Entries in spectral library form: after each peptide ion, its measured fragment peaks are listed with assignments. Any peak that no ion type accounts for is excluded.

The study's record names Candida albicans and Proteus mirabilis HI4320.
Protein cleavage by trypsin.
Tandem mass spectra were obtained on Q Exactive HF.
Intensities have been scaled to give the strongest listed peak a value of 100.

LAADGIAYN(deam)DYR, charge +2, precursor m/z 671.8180
136.075 : 34 "imm. Y";
157.133 : 37 "a2";
158.093 : 15 "y1-NH3";
175.119 : 43 "y1";
185.128 : 44 "b2";
244.093 : 8 "internal ADG";
256.165 : 9 "b3";
258.109 : 7 "internal AAD";
286.141 : 11 "internal DGI";
338.183 : 100 "y2";
357.177 : 14 "internal ADGI";
453.209 : 29 "y3";
568.237 : 15 "y4";
731.306 : 12 "y5";
802.338 : 26 "y6";
972.439 : 14 "y8"
P(correct): 99%

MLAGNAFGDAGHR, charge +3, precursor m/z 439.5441
120.081 : 80 "imm. F";
158.092 : 35 "y1-NH3";
175.119 : 100 "y1";
217.137 : 48 "a2";
243.110 : 19 "internal AGN";
245.132 : 8 "b2";
369.198 : 9 "y3";
555.263 : 9 "y5";
612.285 : 33 "y6";
759.352 : 22 "y7";
830.389 : 10 "y8"
P(correct): 99%